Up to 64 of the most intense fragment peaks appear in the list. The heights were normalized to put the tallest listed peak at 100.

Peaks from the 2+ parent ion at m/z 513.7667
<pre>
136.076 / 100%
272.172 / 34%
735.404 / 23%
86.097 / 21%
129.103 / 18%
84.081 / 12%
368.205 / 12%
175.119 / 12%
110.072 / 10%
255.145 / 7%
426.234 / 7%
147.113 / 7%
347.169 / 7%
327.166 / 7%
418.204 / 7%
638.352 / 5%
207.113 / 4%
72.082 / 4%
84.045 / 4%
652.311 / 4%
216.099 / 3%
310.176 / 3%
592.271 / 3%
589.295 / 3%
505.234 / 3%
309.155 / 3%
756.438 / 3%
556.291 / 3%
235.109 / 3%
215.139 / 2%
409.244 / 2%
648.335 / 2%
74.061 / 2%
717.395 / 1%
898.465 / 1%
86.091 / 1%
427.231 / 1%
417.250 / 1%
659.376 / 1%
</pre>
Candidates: {"AGYPTQVYK": "99%"}
Calculated mass: 1025.5182 Da
Precursor mass error: +0.6 ppm
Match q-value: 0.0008
Protein match: Signal-induced proliferation-associated 1-like protein 3 (Sipa1l3, G3X9J0)
Position in protein: 1403-1411
Protein's organism: Mus musculus
Precursor neutral mass: 1025.519 Da
Peak annotations:
y1 147.113
y2 310.176
y3 409.244
y5 638.352
y6 735.404
y6^2 368.205
y7 898.465
y1-H2O 129.103
y6-H2O 717.395
internal-PTQ-H2O 309.155
internal-PTQ 327.166
internal-PTQV 426.234
internal-PTQVY 589.295
Imm-V 72.082
Imm-T 74.061
Imm-Q-NH3 84.045
Imm-K-NH3 84.081
Imm-Y 136.076

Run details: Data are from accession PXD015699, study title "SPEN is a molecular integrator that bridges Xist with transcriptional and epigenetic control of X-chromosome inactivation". Organism(s): Mus musculus. Conditions of this sample: material: nuclear extract; extract: GFP-trap immunoprecipitate. Proteins were proteolysed with trypsin. For these measurements the instrument was Q Exactive HF-X and fragmentation was done by HCD.